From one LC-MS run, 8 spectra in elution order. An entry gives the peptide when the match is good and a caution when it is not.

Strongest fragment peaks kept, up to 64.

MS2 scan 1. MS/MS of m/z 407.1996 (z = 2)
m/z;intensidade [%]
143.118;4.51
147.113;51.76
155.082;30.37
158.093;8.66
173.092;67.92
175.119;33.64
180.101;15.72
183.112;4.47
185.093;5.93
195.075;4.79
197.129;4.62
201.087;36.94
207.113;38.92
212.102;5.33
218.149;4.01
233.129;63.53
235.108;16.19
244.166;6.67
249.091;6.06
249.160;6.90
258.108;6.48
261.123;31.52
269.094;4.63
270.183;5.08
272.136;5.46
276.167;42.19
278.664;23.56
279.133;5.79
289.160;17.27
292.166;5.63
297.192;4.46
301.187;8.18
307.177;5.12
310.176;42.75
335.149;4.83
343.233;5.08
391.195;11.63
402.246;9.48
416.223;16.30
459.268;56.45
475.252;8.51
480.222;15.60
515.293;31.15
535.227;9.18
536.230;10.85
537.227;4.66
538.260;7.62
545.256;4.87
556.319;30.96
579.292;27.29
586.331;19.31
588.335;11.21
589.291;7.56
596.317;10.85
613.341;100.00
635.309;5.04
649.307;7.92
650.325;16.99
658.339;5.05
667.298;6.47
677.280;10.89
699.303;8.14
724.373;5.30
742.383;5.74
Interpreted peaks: y1 +R (175.119); y4 +SM(+15.99)A (480.222); y5 +V (579.292); y6 +A (650.325); b2 +YA (235.108); y1-NH3 (158.093); y4-CH4SO (416.223); y5-CH4SO (515.293); y6-CH4SO (586.331); a2 (207.113)
Peptide call: YAVSM(+15.99)AR [0.75]; alternatively something else [0.25]
Probably co-isolated: AEGPGLNR (2+, m/z 407.21): b2 (201.087); b3 (258.108); y2 (289.160); y3 (402.246); y4 (459.268); y5 (556.319); y6 (613.341); y7 (742.383)

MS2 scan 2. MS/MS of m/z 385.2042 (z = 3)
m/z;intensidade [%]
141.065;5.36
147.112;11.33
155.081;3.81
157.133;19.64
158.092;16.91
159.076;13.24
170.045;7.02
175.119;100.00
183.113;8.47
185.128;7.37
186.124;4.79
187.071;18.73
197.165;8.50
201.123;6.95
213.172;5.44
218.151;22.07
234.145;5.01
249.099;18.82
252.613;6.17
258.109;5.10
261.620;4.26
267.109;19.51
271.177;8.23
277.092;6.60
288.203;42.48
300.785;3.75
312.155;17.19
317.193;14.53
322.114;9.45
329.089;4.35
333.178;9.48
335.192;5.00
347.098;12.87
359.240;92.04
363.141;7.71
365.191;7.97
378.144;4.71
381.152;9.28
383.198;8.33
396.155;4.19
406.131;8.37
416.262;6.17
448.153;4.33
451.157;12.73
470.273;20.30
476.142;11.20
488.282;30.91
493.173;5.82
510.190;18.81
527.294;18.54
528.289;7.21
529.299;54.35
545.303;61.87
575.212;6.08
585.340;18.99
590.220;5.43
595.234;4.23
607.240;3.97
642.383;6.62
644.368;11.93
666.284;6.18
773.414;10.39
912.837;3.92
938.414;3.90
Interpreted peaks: no ion series assigned
Peptide call: unidentified

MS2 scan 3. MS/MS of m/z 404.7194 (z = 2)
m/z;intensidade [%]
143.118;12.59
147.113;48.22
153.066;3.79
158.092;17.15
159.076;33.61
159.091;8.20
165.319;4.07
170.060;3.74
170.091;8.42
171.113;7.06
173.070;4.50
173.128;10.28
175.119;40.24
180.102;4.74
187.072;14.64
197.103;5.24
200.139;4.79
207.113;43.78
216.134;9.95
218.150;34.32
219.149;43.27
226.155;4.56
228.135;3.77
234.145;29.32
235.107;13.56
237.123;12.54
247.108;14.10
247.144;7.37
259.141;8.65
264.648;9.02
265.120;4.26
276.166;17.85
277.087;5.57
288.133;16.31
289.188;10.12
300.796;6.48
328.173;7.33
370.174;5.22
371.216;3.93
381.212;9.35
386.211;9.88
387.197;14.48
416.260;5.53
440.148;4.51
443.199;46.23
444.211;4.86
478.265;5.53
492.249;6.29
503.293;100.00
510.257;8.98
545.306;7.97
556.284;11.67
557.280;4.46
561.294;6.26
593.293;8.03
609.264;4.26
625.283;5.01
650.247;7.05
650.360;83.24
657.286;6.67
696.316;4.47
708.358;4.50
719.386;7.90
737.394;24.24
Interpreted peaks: y1 +R (175.119); y2 +T (276.166); y4 +VQ (503.293); y5 +F (650.360); y6 +S (737.394); b2 +AS (159.076); y1-NH3 (158.092); y2-NH3 (259.141); y3-H2O (386.211); y6-H2O (719.386); b3-H2O (288.133)
Peptide call: ASFVQTR [0.80]; alternatively something else [0.20]
Probably co-isolated: GRNDLM(+15.99)EYAK (3+, m/z 404.86): y1 (147.113); y2 (218.150); b3 (328.173); y3 (381.212); b4 (443.199); y4 (510.257); b5 (556.284); y5 (657.286)

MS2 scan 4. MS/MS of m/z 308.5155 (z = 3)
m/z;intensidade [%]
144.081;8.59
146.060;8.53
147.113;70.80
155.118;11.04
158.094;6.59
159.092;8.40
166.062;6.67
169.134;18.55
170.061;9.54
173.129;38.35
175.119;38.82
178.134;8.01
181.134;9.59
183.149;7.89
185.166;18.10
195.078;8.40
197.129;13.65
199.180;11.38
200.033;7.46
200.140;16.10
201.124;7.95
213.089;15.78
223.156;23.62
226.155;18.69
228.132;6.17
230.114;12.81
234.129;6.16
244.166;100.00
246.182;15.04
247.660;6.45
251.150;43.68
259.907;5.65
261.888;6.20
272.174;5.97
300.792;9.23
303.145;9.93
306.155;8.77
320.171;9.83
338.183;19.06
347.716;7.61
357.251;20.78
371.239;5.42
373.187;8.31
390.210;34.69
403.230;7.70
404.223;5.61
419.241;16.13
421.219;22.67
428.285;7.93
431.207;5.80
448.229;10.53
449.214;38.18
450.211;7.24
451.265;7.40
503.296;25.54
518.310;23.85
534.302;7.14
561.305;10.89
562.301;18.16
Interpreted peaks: y1 +K (147.113); y2 +P (244.166); y3 +L (357.251); y4++ +H (247.660); y6++ +SL (347.716); b2 +TQ (230.114); y2-H2O (226.155); y7-NH3++ (403.230); b2-NH3 (213.089); int(SLH-H2O) (320.171); int(SLH) (338.183); int(SLHL) (451.265)
Peptide call: TQSLHLPK [0.75]; alternatively something else [0.25]

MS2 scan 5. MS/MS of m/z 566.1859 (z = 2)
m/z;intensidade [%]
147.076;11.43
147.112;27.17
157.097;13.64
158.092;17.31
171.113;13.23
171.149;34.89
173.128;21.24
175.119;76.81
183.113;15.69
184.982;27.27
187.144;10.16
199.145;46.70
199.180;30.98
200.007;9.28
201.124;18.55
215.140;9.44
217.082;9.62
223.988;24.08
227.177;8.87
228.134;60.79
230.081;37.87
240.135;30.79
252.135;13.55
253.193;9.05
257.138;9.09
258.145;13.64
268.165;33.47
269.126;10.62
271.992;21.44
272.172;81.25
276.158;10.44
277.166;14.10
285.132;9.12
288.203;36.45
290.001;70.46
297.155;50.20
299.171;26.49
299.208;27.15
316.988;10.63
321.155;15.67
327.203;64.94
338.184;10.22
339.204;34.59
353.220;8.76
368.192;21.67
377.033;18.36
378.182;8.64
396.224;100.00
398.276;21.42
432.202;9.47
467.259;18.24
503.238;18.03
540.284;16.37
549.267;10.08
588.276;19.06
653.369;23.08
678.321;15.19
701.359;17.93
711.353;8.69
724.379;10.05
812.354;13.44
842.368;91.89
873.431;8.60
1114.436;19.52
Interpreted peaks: no ion series assigned
Peptide call: no reliable match

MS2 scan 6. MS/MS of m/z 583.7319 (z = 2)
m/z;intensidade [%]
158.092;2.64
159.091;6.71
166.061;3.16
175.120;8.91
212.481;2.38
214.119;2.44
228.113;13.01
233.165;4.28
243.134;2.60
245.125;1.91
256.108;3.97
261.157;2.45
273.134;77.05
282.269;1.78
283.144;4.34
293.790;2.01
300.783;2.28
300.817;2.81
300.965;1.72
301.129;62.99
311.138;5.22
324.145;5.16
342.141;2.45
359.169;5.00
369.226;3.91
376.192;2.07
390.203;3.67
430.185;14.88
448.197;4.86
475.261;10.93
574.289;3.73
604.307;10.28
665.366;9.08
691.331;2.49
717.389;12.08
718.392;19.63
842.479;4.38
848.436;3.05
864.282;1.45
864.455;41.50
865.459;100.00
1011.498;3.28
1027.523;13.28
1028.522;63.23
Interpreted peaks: no ion series assigned
Peptide call: not identified
A peptide near this m/z would explain some peaks: HYFIEVNSR (2+, m/z 582.79): y1 (175.120); b2 (301.129); y3 (376.192); b3 (448.197); y4 (475.261); y5 (604.307); y6 (717.389); y7 (864.455); y8 (1027.523)

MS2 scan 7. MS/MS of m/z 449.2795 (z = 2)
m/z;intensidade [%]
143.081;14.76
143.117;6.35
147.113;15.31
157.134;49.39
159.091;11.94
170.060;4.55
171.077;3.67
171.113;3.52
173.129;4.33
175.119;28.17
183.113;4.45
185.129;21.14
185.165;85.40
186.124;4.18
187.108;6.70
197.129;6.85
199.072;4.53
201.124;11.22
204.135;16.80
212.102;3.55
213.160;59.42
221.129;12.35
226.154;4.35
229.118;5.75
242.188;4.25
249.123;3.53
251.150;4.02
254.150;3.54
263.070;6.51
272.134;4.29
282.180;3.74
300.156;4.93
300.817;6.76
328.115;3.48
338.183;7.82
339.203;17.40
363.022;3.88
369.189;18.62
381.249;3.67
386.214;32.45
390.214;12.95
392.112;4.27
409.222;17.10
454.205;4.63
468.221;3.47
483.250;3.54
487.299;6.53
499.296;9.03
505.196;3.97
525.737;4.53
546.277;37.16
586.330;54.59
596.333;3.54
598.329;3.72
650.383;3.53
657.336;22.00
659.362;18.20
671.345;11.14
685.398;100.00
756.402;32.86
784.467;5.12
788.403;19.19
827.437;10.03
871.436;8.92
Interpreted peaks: y1 +R (175.119); y3 +PN (386.214); y4 +I (499.296); y5 +S (586.330); y6 +V (685.398); y7 +V (784.467); b2 +LV (213.160); y2-NH3 (272.134); y3-NH3 (369.189); b4-H2O (381.249); a2 (185.165); int(SI-CO) (173.129); int(SI-H2O) (183.113); int(VS) (187.108); int(SI) (201.124); int(PN) (212.102)
Peptide call: LVVSIPNR [0.95]
Probably co-isolated: LALDM(+15.99)EIHAYR (3+, m/z 449.90): b2 (185.129); y2 (338.183); y3 (409.222); y4 (546.277); y5 (659.362); y6 (788.403)

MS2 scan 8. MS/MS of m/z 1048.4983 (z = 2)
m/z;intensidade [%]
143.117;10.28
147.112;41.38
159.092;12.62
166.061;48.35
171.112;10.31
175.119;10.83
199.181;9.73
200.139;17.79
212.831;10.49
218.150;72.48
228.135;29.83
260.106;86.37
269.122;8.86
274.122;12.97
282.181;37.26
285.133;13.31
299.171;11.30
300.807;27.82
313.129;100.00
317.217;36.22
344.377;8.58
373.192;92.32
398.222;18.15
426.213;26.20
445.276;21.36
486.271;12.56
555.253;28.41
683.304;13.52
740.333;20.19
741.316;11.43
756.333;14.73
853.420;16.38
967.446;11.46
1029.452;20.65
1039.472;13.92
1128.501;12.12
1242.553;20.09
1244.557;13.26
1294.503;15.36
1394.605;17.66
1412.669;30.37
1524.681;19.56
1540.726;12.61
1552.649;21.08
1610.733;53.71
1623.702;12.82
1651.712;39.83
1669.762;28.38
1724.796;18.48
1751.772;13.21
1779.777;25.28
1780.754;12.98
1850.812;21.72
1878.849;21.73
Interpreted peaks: no ion series assigned
Peptide call: no confident match

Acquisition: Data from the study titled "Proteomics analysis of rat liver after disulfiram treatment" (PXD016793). The sample under study is from Rattus norvegicus. The sample: strain: Sprague-Dawley; material: liver; treatment: disulfiram; dose: 100 mg/kg body weight; medium: standard diet; time: 12 weeks. Cleaved with trypsin. MS2 spectra: HCD, acquired on Q Exactive.